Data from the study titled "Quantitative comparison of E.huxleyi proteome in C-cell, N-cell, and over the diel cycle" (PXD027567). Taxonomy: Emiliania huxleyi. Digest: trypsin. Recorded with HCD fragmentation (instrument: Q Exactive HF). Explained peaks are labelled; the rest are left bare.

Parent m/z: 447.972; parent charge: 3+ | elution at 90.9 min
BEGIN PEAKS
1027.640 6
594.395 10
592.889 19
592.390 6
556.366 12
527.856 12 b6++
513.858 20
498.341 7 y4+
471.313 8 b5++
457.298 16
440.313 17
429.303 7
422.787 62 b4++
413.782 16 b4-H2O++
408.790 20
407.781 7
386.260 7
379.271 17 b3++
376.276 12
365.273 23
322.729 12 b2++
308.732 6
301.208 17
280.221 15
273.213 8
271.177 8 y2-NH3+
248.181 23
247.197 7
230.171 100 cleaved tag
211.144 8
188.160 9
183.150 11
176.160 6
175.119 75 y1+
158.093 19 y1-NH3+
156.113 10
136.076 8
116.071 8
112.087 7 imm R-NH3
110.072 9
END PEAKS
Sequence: [TMT6plex]-K[TMT6plex]GLSPLLR
Confidence: near certain, 99%
Mods: a TMT 6/10/11-plex tag on the N-terminus and a TMT 6/10/11-plex tag on K1 | Theoretical neutral mass: 1340.8910 Da | Organism: Emiliania huxleyi